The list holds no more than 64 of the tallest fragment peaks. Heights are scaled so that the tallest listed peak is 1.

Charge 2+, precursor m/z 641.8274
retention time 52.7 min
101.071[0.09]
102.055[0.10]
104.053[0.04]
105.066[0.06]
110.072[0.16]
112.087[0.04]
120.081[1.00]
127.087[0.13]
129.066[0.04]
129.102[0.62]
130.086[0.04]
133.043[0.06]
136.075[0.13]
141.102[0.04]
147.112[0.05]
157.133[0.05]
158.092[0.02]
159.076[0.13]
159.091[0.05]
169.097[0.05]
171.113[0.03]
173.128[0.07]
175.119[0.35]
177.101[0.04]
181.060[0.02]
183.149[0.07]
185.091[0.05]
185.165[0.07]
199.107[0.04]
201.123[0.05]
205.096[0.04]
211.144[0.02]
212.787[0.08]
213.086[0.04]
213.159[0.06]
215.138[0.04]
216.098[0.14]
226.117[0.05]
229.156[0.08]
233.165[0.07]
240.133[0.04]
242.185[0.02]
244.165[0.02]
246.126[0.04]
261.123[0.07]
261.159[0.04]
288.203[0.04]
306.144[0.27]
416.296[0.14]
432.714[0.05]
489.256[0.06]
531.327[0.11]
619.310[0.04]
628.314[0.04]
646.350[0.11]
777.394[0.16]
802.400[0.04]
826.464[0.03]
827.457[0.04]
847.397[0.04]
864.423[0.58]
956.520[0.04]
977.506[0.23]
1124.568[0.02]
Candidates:
1. TGFLSMDDKLR 0.99
Modifications: none | Elemental formula: C55H91N15O18S | Monoisotopic mass: 1281.6387 Da | Error: +1.2 ppm | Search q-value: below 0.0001 | Source protein: PPM-type phosphatase domain-containing protein (DPMN_093680, A0A9D4L4B5) | Location: 108-118 | Taxon: Dreissena polymorpha | Neutral mass: 1281.640 Da | Order not fixed by the main ion series: T1-G2
What each peak is:
m/z 120.08: imm(F)
m/z 864.42: y7
m/z 175.12: y1
m/z 306.14: b3
m/z 977.51: y8
m/z 777.39: y6
m/z 416.30: y3
m/z 159.08: b2
m/z 531.33: y4
m/z 646.35: y5
m/z 233.17: FL-CO internal
m/z 173.13: LS-CO internal
m/z 489.26: y8++
m/z 201.12: LS internal
m/z 432.71: y7++
m/z 104.05: imm(M)
m/z 112.09: imm(R-NH3)
m/z 205.10: GF internal
m/z 177.10: GF-CO internal
m/z 261.16: FL internal
m/z 288.20: y2
m/z 847.40: y7-NH3
m/z 158.09: y1-NH3
m/z 242.19: KL internal
m/z 1124.57: y9

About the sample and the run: The material is from Dreissena polymorpha. The protease here was trypsin. The instrument in this experiment was Q Exactive HF.